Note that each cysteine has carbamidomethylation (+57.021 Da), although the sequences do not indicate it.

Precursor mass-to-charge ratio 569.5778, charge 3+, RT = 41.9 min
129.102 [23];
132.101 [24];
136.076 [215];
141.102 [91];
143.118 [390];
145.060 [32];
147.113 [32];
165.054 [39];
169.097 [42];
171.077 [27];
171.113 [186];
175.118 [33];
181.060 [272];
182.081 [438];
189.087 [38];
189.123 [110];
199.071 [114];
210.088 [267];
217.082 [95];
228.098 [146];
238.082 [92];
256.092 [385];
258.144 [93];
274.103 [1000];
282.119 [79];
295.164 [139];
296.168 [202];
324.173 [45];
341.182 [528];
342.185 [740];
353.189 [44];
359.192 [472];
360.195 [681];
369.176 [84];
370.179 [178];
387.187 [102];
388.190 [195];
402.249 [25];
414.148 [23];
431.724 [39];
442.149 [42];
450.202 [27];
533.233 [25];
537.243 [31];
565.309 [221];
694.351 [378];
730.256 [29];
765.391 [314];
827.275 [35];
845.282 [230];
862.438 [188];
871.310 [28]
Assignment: GSHCSGSGDPAEYNLR 0.99
Bonds covered: 10 of 15; Residues the ladder does not order: G1-S2, S5-G8, N14-L15
Labelled peaks:
129.102 [23] (n/a);
132.101 [24] (n/a);
136.076 [215] (Imm-Y);
141.102 [91] (n/a);
143.118 [390] (n/a);
145.060 [32] (b2+);
147.113 [32] (n/a);
165.054 [39] (n/a);
169.097 [42] (n/a);
171.077 [27] (n/a);
171.113 [186] (n/a);
175.118 [33] (y1+);
181.060 [272] (n/a);
182.081 [438] (n/a);
189.087 [38] (n/a);
189.123 [110] (n/a);
199.071 [114] (n/a);
210.088 [267] (n/a);
217.082 [95] (n/a);
228.098 [146] (n/a);
238.082 [92] (n/a);
256.092 [385] (b5-H2O++);
258.144 [93] (n/a);
274.103 [1000] (n/a);
282.119 [79] (b3+);
295.164 [139] (n/a);
296.168 [202] (n/a);
324.173 [45] (n/a);
341.182 [528] (n/a);
342.185 [740] (n/a);
353.189 [44] (n/a);
359.192 [472] (n/a);
360.195 [681] (n/a);
369.176 [84] (n/a);
370.179 [178] (n/a);
387.187 [102] (n/a);
388.190 [195] (n/a);
402.249 [25] (y3+);
414.148 [23] (n/a);
431.724 [39] (y7++);
442.149 [42] (b4+);
450.202 [27] (n/a);
533.233 [25] (n/a);
537.243 [31] (n/a);
565.309 [221] (y4+);
694.351 [378] (y5+);
730.256 [29] (b8+);
765.391 [314] (y6+);
827.275 [35] (b9-H2O+);
845.282 [230] (b9+);
862.438 [188] (y7+);
871.310 [28] (n/a)

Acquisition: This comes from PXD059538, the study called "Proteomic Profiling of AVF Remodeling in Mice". Source species: Mus musculus. Recorded for this sample: material: inferior vena cava tissue; time: postoperative day 7. The protease here was trypsin. Which instrument? Q Exactive HF.